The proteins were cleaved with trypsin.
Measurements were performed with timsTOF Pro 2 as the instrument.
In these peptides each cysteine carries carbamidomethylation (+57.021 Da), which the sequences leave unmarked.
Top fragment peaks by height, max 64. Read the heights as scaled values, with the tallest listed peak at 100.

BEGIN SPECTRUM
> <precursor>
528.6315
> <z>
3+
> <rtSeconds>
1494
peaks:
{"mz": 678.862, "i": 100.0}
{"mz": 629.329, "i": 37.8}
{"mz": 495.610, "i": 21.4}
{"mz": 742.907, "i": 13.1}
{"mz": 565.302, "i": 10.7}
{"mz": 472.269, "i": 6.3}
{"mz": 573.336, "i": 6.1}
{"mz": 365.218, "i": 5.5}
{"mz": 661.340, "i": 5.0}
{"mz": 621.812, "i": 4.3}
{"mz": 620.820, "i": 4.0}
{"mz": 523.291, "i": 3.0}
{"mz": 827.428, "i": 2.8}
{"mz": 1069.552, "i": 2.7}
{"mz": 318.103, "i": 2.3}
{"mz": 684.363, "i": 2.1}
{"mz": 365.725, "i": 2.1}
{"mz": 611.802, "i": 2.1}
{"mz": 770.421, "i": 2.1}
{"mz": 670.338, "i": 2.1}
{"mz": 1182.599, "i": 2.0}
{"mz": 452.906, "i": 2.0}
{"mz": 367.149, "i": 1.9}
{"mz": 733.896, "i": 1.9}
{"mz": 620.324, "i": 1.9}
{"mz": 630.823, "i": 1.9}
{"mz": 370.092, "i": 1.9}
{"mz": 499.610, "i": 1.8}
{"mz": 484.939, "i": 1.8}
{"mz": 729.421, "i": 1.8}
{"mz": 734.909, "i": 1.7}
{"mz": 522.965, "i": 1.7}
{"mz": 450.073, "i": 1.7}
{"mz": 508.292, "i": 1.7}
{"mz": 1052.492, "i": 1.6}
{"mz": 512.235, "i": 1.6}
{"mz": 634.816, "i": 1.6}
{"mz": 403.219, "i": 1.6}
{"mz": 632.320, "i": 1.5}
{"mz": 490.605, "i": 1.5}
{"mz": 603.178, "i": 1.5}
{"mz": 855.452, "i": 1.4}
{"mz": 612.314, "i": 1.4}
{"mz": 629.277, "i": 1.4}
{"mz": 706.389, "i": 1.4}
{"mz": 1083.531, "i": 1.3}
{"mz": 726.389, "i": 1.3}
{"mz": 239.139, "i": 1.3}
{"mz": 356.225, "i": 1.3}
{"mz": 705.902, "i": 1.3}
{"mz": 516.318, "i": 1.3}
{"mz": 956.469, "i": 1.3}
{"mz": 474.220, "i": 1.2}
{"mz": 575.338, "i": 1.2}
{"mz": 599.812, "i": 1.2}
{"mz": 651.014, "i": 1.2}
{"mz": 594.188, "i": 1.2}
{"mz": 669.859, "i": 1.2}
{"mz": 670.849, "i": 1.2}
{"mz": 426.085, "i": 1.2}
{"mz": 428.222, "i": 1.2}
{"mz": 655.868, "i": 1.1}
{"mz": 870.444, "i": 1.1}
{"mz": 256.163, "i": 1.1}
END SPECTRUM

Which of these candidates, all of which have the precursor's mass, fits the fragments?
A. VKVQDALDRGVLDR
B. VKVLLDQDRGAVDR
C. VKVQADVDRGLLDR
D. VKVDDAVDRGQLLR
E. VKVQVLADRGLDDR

Choice C (VKVQADVDRGLLDR).

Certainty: 0.99
Peak assignments: KVQ internal = 356.225, y6++ = 365.218, VDRG internal = 428.222, y8++ = 472.269, y13+++ = 495.610, y4+ = 516.318, precursor-NH3+++ = 522.965, y10++ = 565.302, y5+ = 573.336, y11-H2O++ = 620.324, y11-NH3++ = 620.820, y11++ = 629.329, y12-H2O++ = 669.859, y12++ = 678.862, y13-H2O++ = 733.896, y13++ = 742.907, y7-NH3+ = 827.428, b8+ = 855.452